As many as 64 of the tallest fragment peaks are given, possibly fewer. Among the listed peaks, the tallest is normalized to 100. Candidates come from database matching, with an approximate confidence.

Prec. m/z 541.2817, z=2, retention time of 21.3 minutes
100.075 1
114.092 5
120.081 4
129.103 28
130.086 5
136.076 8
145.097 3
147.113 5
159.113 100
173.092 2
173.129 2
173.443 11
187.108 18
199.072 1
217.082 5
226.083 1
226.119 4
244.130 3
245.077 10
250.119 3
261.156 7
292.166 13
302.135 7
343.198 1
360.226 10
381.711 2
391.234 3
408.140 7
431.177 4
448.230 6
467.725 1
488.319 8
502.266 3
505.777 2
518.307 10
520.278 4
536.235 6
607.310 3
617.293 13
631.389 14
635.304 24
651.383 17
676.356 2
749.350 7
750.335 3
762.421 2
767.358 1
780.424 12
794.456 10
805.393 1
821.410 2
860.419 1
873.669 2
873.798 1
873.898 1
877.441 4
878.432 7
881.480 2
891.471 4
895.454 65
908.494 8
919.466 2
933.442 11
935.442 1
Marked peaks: 147.113: y1 +K; 261.156: y2 +N; 360.226: y3 +V; 488.319: y4 +K; 651.383: y5 +Y; 780.424: y6 +E; 895.454: y7 +D; 448.230: y7 2+; 187.108: b2 +SV; 302.135: b3 +D; 431.177: b4 +E; 821.410: b7 +YKV; 935.442: b8 +N; 129.103: y1-H2O; 130.086: y1-NH3; 244.130: y2-NH3; 343.198: y3-NH3; 762.421: y6-H2O; 381.711: y6-H2O 2+; 877.441: y7-H2O; 878.432: y7-NH3; 159.113: a2; 217.082: internal DE-CO; 245.077: internal DE; 292.166: internal YK; 391.234: internal YKV; 408.140: internal DEY; 520.278: internal EYKV; 536.235: internal DEYK; 136.076: immonium Y
Assignment: SVDEYKVNK [99%]
Modifications: none | Elemental formula: C47H76N12O17 | Mass error: +3.4 ppm | Backbone bonds with an ion: 7 of 8 | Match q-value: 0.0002 | Source protein: Zinc finger protein 254 (ZNF254, O75437) | Position in protein: 128-136
Looks chimeric with: ATNYITRNK, charge 2, m/z 540.80; its peaks: 173.092: b2; 518.307: y4; 631.389: y5; 794.456: y6; 908.494: y7

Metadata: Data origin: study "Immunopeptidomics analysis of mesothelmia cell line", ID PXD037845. Derived from Homo sapiens. The peptides were analyzed without enzymatic digestion. Spectra from Orbitrap Fusion.